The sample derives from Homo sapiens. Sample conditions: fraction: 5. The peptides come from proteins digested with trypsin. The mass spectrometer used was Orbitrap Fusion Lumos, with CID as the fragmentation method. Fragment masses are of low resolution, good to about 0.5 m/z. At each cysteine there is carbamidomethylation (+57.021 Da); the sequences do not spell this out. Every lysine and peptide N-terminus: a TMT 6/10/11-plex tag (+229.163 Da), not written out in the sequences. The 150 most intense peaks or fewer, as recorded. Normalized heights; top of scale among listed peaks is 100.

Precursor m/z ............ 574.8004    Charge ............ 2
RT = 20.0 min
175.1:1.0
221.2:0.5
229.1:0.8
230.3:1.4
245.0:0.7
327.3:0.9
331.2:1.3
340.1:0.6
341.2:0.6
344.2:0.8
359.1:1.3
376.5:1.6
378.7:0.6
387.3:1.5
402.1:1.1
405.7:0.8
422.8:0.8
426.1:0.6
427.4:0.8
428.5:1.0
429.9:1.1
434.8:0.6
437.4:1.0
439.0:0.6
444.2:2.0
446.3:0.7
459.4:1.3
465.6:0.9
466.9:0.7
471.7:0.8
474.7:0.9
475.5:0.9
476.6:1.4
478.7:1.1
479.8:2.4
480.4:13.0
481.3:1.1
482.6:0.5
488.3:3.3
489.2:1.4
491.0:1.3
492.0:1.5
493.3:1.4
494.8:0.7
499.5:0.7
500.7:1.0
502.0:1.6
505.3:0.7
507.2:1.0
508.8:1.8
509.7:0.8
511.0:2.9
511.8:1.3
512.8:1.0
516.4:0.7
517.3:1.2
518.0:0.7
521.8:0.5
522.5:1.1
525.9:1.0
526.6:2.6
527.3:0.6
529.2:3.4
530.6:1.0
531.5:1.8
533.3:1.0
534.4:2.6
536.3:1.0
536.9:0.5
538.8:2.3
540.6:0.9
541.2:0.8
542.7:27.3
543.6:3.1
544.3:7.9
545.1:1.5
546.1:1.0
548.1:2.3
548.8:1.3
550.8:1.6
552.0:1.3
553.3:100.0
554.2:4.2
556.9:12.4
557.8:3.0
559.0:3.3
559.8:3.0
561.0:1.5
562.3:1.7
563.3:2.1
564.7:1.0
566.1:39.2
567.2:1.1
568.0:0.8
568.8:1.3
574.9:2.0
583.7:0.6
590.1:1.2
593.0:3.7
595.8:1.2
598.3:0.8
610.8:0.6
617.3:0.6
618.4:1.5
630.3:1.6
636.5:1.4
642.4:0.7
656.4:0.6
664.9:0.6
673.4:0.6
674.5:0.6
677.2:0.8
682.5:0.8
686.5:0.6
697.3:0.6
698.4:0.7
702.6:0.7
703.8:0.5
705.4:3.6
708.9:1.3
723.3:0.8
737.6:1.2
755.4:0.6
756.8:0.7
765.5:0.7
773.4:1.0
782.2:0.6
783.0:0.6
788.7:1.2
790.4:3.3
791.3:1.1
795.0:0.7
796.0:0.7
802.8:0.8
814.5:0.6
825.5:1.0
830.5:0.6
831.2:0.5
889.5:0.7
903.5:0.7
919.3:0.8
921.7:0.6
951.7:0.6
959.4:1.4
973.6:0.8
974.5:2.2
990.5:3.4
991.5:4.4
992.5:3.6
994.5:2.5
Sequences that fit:
1) ECVSPTAR - 0.90
Chemical formula: C44[13C]4H82N13[15N]O16S | Mass error: +0.3 ppm | Bonds covered: 3 of 7 | Organism: Homo sapiens | Precursor neutral mass: 1147.586 Da
Fragment matches: 566.1 is prec-H2O^2, 705.4 is b4, 790.4 is y7, 791.3 is y7 13C, 974.5 is b7